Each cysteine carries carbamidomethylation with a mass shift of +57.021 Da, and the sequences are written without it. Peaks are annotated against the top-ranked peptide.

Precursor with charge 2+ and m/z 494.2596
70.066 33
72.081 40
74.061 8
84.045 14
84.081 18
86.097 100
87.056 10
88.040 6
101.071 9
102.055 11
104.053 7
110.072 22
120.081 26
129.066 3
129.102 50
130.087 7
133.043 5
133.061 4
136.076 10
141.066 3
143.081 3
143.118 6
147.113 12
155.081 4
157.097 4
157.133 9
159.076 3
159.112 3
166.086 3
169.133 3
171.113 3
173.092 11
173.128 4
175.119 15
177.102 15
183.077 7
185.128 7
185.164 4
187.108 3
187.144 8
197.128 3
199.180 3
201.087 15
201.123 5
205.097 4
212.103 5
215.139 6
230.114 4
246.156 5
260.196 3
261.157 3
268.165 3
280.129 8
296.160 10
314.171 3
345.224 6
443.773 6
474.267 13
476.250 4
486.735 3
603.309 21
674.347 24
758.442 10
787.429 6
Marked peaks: y1 175.119, y2 246.156, y3 345.224, y4 474.267, y5 603.309, y6 674.347, y7 787.429, b2 201.087, b3 314.171, b2-H2O 183.077, b3-H2O 296.160, a1 102.055, a2 173.092, VA-CO internal 143.118, AL-CO internal 157.133, VA internal 171.113, AL internal 185.128, immonium V 72.081, immonium E-H2O 84.045, immonium L/I 86.097
What it could be: {"EALAEEVAR": "firm, 99%"}
Modified residues: none
Mass error: +1.4 ppm
Intensity explained: 48%
Backbone bonds with an ion: 7 of 8
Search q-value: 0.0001
From protein: Ankyrin repeat protein 1 (GL50803_0040390, A8B7M2)
Residues: 667-675
Species: Giardia intestinalis
Measured neutral mass: 986.505 Da
Order not fixed by the main ion series: E1-A2

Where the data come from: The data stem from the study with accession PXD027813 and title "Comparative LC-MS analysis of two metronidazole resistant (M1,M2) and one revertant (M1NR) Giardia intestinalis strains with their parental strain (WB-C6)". Taxonomy: Giardia lamblia ATCC 50803. Conditions of this sample: material: trophozoite cells; medium: TYI-S-33; strain: WB-C6; genotype: parental, metronidazole sensitive. Protein digestion was performed with trypsin. Spectra were acquired by HCD fragmentation; the instrument was Q Exactive Plus.